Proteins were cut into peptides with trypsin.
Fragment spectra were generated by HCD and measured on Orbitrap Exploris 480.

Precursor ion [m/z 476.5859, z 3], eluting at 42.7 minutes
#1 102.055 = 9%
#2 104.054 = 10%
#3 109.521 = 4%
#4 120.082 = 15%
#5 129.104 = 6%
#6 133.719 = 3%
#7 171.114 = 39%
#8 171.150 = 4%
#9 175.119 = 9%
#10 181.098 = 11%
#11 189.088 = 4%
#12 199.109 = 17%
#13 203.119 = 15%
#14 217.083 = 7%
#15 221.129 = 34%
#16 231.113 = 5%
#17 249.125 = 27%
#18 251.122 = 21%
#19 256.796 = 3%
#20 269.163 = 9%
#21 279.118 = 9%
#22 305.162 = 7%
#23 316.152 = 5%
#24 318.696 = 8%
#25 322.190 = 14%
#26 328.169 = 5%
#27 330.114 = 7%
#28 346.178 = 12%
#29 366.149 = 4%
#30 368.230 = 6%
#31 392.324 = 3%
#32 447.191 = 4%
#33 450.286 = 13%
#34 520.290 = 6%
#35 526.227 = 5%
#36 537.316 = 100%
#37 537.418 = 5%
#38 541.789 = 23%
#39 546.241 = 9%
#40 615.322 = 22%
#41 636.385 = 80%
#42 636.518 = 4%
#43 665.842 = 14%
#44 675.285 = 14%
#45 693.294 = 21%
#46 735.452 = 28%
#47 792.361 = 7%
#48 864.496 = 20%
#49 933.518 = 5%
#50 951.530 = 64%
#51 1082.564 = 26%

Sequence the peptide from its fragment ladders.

Since the precursor at m/z 476.5859 has charge 3+, its neutral mass is 1426.736 Da.

y ladder from the C-terminus, baseline water + proton = 19.018:
y1 175.119: +156.101 = R
y2 322.190: +147.071 = F
y3 450.286: +128.096 = K
y4 537.316: +87.030 = S
y5 636.385: +99.069 = V
y6 735.452: +99.067 = V
y7 864.496: +129.044 = E
y8 951.530: +87.034 = S
y9 1082.564: +131.034 = M
Beyond the last y ion, up to the whole peptide (MH+): 345.18 = a gap, left open

b ladder from the N-terminus, baseline proton = 1.007:
b2 199.109: +198.102 = possibly P + T
b3 346.178: +147.069 = F
b? 693.294: +347.116 = a gap, left open
b? 792.361: +99.067 = V

Result: (198.102 Da)FMSEVVSKFR, incomplete where a mass is shown.

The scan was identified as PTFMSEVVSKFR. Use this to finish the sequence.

PT weighs 198.100, for the gap of 198.102.
Whole peptide: calculated 1426.728 Da, measured 1426.736.

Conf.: secure
What each peak is: 102.055: immonium E, 104.054: immonium M, 120.082: immonium F, 171.114: a2, 175.119: y1, 181.098: b2-H2O, 189.088: internal-SE-CO, 199.109: b2, 217.083: internal-SE, 221.129: internal-TF-CO, 231.113: internal-TF-H2O, 249.125: internal-TF, 251.122: internal-FM-CO, 269.163: y4^2, 279.118: internal-FM, 305.162: y2-NH3, 316.152: internal-SEV, 318.696: y5^2, 322.190: y2, 328.169: b3-H2O, 346.178: b3, 366.149: internal-FMS, 368.230: y6^2, 447.191: internal-MSEV, 450.286: y3, 520.290: y4-NH3, 537.316: y4, 541.789: y9^2, 546.241: b5-H2O, 615.322: y10^2, 636.385: y5, 665.842: y11^2, 675.285: b6-H2O, 693.294: b6, 735.452: y6, 792.361: b7, 864.496: y7, 933.518: y8-H2O, 951.530: y8, 1082.564: y9